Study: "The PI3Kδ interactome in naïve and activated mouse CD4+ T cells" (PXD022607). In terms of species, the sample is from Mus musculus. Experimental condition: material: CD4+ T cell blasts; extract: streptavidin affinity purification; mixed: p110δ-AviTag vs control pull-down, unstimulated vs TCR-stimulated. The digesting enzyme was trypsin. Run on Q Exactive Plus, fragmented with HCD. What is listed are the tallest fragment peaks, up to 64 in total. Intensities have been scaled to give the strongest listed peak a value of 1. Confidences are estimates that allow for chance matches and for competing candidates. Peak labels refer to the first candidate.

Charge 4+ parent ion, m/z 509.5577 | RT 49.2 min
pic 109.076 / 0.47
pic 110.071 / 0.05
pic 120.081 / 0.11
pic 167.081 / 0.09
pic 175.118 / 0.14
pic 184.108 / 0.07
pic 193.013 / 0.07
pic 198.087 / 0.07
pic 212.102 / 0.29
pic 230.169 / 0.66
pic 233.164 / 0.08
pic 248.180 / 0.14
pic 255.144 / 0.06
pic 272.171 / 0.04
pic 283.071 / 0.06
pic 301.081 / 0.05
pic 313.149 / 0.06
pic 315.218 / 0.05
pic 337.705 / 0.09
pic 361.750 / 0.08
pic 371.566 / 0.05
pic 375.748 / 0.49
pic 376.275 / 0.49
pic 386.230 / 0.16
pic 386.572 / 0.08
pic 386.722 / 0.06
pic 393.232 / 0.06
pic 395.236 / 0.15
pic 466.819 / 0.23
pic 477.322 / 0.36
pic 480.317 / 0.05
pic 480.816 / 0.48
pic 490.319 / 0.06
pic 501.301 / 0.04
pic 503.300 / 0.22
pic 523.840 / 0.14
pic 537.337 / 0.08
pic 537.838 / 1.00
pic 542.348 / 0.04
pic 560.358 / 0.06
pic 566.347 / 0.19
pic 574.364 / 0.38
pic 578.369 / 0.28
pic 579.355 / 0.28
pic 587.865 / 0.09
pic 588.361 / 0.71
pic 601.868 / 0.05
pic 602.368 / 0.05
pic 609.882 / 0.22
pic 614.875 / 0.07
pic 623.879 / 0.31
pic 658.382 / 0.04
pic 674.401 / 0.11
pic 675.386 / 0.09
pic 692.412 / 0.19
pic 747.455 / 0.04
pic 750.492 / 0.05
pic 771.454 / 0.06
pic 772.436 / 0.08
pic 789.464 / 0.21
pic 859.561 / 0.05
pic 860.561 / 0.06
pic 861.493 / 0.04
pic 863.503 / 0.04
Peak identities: internal PN-CO at 184.108, internal PN at 212.102, intact tag at 230.169, internal PNT at 313.149, y(4)-H2O^2+ at 337.705, b(2)^2+ at 375.748, y(1) at 376.275, y(5)-H2O^2+ at 386.230, y(5)-NH3^2+ at 386.722, b(1) at 393.232, y(5)^2+ at 395.236, y(2) at 477.322, b(4)^2+ at 480.816, b(5)^2+ at 537.838, y(3)-H2O at 560.358, y(3) at 578.369, b(6)-H2O^2+ at 579.355, b(6)^2+ at 588.361, b(7)-H2O^2+ at 614.875, b(7)^2+ at 623.879, y(4)-H2O at 674.401, y(4)-NH3 at 675.386, y(4) at 692.412, b(2) at 750.492, y(5)-H2O at 771.454, y(5)-NH3 at 772.436, y(5) at 789.464
Top candidate: [TMT6plex]-YK[TMT6plex]PLNTAPNTTK[TMT6plex] 99%
PTMs: a TMT 6/10/11-plex tag on the N-terminus, a TMT 6/10/11-plex tag on K2 and a TMT 6/10/11-plex tag on K12
Molecular formula: C84[13C]12H158N19[15N]3O25
Mass error: -3.2 ppm
Matched intensity: 64%
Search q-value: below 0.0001
Protein: Serine/threonine-protein phosphatase 1 regulatory subunit 10 (Ppp1r10, Q80W00)
Neutral mass: 2034.202 Da